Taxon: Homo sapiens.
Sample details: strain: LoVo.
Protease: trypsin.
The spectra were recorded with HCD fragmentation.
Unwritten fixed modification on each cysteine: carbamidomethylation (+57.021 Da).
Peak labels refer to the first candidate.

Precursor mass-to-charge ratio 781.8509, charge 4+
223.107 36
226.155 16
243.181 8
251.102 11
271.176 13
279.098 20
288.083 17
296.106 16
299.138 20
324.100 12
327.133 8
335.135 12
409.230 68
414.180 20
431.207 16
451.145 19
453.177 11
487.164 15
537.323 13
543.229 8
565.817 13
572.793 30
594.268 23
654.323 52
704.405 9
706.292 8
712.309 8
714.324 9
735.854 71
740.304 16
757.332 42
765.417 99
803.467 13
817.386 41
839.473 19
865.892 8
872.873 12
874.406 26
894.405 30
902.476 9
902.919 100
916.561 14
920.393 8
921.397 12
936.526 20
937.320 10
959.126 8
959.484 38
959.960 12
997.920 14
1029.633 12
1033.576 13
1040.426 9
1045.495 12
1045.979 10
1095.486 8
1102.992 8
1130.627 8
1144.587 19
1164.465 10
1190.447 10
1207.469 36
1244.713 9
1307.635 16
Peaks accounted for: int(KP) = 226.155 | a2 = 243.181 | int(YD-CO) = 251.102 | b2 = 271.176 | int(YD) = 279.098 | int(DGD) = 288.083 | int(CY-CO) = 296.106 | int(YY-CO) = 299.138 | int(CY) = 324.100 | int(YY) = 327.133 | int(GNY) = 335.135 | y3 = 409.230 | b3-NH3 = 414.180 | b3 = 431.207 | int(YDGD) = 451.145 | int(CYY) = 487.164 | y4 = 537.323 | y10 2+ = 572.793 | b4 = 594.268 | y11 2+ = 654.323 | y12 2+ = 735.854 | b5-NH3 = 740.304 | b5 = 757.332 | y6 = 765.417 | y13 2+ = 817.386 | y14-NH3 2+ = 865.892 | y14 2+ = 874.406 | y15-NH3 2+ = 894.405 | y7 = 902.476 | y15 2+ = 902.919 | b6 = 920.393 | y19 2+ = 1102.992 | b9-NH3 = 1190.447 | b9 = 1207.469 | y11 = 1307.635
Ranked matches:
#1 [Carbamyl]-KVCYYYDGDIGNYYYGQGHPMKPHR (99%)
Monoisotopic mass: 3123.3756 Da
Error: -0.4 ppm
Cleavages seen: 16 of 24
Protein: Histone deacetylase 2 (HDAC2, Q92769)
Position in protein: 11-35
Taxon: Homo sapiens
Observed mass: 3123.374 Da
Order taken from the database: K1-V2, D7-D9, G16-G18, P20-M21, P23-R25